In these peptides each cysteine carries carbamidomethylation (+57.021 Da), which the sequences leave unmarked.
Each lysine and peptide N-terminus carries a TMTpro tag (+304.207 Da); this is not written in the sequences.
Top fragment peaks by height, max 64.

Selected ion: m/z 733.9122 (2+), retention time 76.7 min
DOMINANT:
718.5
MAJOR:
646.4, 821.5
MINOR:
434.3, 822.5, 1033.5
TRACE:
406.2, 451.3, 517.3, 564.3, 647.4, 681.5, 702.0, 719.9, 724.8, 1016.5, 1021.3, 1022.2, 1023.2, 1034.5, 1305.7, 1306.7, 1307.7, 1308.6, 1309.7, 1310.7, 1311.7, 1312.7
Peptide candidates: {"EPDPCLK": "good"}
Mods: only the fixed ones
Error: +0.2 ppm
Protein: Serpin B12 (SERPINB12, Q96P63)
Protein's organism: Homo sapiens
Precursor neutral mass: 1465.810 Da
Order not fixed by the main ion series: P2-D3, P4-L6
Fragment annotation: 451.3 y1, 821.5 y4, 1033.5 y6, 434.3 b1, 646.4 b3, 406.2 a1, 647.4 b3 M+1, 822.5 y4 M+1, 1034.5 y6 M+1

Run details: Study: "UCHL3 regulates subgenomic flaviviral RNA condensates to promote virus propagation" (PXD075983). The analysed material came from Homo sapiens. Experimental condition: strain: HEK293; material: streptavidin pulldown of cell lysate; extract: biotinylated proteins (BASU proximity labelling, streptavidin enrichment); mixed conditions: ZIKV sfRNA-BoxB or control RNA motif, Zika virus or mock infection. Protein cleavage by trypsin. Instrument: Q Exactive HF (fragmentation by CID). Fragment tolerance: 0.5 m/z.